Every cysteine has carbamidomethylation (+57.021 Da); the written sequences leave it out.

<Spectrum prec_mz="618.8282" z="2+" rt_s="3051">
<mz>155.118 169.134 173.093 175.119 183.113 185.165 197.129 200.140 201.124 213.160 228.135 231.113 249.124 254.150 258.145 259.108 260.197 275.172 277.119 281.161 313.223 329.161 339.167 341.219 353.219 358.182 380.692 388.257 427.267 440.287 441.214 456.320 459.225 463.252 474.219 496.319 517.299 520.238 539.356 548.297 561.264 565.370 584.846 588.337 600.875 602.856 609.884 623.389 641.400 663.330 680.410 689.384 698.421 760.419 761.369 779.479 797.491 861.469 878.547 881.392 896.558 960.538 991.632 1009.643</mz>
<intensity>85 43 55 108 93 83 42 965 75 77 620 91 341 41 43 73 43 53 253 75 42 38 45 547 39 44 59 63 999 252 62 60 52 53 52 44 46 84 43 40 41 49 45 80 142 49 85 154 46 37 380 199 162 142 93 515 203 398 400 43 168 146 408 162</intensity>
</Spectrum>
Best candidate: EFVTATAELQK (prob. 99%)
Mods: none
Mass error: +1.7 ppm
Explained intensity: 19%
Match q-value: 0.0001
Observed mass: 1235.642 Da
Order not fixed by the main ion series: E1-F2, Q10-K11
Assigned peaks:
a2	249.12
y2-NH3	258.15
b2-H2O	259.11
y2	275.17
b2	277.12
y3	388.26
b4-H2O	459.23
y4	517.30
y5	588.34
y6	689.38
y7	760.42
y8	861.47
y9	960.54

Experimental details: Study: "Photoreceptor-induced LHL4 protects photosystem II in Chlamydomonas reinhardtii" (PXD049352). The origin of the sample is Chlamydomonas reinhardtii. Proteins were cut into peptides with trypsin. The mass spectrometer used for acquisition was Orbitrap Exploris 480.